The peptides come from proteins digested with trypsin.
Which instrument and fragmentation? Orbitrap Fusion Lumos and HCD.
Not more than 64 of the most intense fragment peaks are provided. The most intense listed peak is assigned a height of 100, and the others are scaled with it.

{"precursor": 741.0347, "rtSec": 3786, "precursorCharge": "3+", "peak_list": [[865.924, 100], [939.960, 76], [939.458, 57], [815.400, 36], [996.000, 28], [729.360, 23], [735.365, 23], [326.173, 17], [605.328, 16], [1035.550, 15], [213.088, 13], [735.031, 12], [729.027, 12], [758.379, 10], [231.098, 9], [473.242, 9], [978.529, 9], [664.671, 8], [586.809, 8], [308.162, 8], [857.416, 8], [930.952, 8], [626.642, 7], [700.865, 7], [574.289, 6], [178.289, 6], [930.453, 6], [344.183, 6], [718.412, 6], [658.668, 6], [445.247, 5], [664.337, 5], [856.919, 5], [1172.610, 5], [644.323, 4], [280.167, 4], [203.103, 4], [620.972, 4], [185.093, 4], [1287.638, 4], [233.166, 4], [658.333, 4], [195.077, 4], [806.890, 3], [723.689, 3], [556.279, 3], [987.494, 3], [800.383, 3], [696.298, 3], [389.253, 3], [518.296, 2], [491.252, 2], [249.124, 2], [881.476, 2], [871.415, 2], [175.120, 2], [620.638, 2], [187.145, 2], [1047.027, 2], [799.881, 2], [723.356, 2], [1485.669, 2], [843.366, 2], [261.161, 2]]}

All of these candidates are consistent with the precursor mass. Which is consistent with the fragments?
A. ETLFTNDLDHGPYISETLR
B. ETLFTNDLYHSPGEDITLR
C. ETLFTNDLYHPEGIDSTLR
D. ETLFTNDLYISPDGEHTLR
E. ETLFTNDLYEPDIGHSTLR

A, sequence ETLFTNDLDHGPYISETLR. For the b and y ions, the match counts are 21 for A, 14 for B, 14 for C, 13 for D and 13 for E.

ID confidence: 99%
Peak annotations: 175.120 [y1+], 203.103 [a2+], 213.088 [b2-H2O+], 231.098 [b2+], 233.166 [int. LF-CO], 249.124 [int. FT], 261.161 [int. LF], 326.173 [b3-H2O+], 344.183 [b3+], 389.253 [y3+], 473.242 [b4-H2O+], 491.252 [b4+], 518.296 [y4+], 574.289 [b5-H2O+], 586.809 [y10++], 605.328 [y5+], 626.642 [y16+++], 644.323 [y11++], 664.337 [y17+++], 664.671 [y17+++ iso1], 700.865 [y12++], 718.412 [y6+], 735.031 [parent-H2O+++], 735.365 [parent-NH3+++], 758.379 [y13++], 799.881 [b14-H2O++], 800.383 [b14-H2O++ iso1], 806.890 [y14-NH3++], 815.400 [y14++], 856.919 [y15-H2O++], 857.416 [y15-NH3++], 865.924 [y15++], 881.476 [y7+], 930.453 [y16-H2O++], 930.952 [y16-NH3++], 939.458 [y16++], 939.960 [y16++ iso1], 978.529 [y8+], 987.494 [y17-NH3++], 996.000 [y17++], 1035.550 [y9+], 1172.610 [y10+], 1287.638 [y11+], 1485.669 [b13-H2O+]